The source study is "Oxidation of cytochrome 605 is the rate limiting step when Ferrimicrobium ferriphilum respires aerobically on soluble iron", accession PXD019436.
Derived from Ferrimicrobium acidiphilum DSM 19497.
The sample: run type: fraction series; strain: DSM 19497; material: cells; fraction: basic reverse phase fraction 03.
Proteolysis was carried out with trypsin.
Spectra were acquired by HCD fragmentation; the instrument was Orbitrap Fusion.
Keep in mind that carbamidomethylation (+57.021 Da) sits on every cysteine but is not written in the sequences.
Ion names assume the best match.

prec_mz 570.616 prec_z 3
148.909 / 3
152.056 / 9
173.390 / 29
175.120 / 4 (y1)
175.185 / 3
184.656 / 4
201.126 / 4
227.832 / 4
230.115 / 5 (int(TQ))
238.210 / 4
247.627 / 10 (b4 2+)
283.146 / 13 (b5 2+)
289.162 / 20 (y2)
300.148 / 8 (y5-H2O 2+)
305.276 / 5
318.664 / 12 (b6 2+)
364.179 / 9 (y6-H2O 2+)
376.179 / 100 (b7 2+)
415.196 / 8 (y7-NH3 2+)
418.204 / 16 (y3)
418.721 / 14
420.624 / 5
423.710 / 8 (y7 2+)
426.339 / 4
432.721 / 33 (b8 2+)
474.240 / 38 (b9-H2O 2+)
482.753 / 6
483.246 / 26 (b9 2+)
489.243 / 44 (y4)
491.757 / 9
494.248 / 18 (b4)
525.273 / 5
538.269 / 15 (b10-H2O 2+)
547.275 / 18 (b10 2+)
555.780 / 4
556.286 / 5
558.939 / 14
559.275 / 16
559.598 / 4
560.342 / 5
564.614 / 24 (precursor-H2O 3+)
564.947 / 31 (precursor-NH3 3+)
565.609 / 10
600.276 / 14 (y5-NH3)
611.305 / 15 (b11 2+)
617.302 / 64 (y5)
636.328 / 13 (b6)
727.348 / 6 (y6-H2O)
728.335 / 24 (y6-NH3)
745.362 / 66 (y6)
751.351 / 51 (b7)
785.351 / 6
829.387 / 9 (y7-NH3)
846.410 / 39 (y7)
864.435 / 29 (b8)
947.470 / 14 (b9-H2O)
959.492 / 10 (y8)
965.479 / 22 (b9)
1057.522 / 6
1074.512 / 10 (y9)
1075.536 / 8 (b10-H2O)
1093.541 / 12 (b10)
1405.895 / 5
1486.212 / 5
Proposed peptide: AREHAAN(+0.98)LTQQAENR
Match confidence: 0.99
PTMs: deamidation on N7 | Elemental formula: C68H112N26O26 | Calculated monoisotopic mass: 1708.8241 Da | Matched intensity: 82% | Backbone bonds with an ion: 11 of 14 | Organism: Ferrimicrobium acidiphilum | Order taken from the database: A1-H4